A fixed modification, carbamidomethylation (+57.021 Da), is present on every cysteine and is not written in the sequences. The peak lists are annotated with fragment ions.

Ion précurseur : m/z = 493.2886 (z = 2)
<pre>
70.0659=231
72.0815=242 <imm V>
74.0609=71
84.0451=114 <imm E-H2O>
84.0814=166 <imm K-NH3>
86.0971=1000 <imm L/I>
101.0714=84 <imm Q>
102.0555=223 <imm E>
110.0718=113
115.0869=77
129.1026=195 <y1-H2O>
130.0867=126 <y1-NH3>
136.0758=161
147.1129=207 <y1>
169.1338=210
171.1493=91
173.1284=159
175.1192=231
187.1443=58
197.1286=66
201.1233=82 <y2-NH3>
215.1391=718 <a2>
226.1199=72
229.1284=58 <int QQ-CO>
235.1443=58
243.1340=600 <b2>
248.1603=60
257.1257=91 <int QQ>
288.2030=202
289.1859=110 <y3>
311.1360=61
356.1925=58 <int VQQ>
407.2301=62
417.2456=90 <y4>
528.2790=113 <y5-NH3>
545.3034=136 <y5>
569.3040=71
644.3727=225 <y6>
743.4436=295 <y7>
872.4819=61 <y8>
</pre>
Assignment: LEVVQQAAK (confidence 0.99)
Modified residues: none
Calculated mass: 984.5604 Da
Precursor mass error: +2.3 ppm
Protein: Dynein regulatory complex subunit 4 (CELE_Y18D10A.11, Q9XW20)
Order not shown by the fragments: none

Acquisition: Species listed for the study: Caenorhabditis elegans and Homo sapiens. Protease used: trypsin. The measurements used Q Exactive HF as the mass spectrometer and HCD for fragmentation.